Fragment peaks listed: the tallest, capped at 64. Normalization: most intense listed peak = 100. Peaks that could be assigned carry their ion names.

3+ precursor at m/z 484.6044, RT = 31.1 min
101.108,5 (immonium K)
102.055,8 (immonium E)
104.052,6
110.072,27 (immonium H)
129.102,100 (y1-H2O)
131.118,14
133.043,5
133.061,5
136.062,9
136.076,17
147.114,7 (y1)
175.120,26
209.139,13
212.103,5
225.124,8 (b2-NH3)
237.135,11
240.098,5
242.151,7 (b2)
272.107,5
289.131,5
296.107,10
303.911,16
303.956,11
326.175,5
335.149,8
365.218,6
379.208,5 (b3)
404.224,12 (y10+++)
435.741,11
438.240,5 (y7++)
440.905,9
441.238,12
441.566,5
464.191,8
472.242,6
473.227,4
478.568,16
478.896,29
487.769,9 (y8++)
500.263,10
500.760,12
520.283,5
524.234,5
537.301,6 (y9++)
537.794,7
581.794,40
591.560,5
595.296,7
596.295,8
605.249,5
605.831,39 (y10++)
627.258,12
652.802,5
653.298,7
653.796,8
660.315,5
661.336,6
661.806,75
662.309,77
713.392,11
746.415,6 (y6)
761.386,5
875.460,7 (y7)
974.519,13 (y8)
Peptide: IQHVVESVRQEK [very strong]
PTMs: none
Theoretical neutral mass: 1450.7892 Da
Error: +1.5 ppm
Share of listed intensity explained: 31%
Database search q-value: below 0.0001
Source protein: Golgb1 protein (Golgb1, B2RWW2)
Order not fixed by the main ion series: I1-Q2, S7-E11

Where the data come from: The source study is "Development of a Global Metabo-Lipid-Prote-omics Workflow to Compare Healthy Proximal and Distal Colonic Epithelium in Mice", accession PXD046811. The sample originates from Mus musculus. The sample: genotype: wild type; health: healthy. Enzymatic digestion was performed using trypsin. Acquired on Q Exactive HF-X with HCD.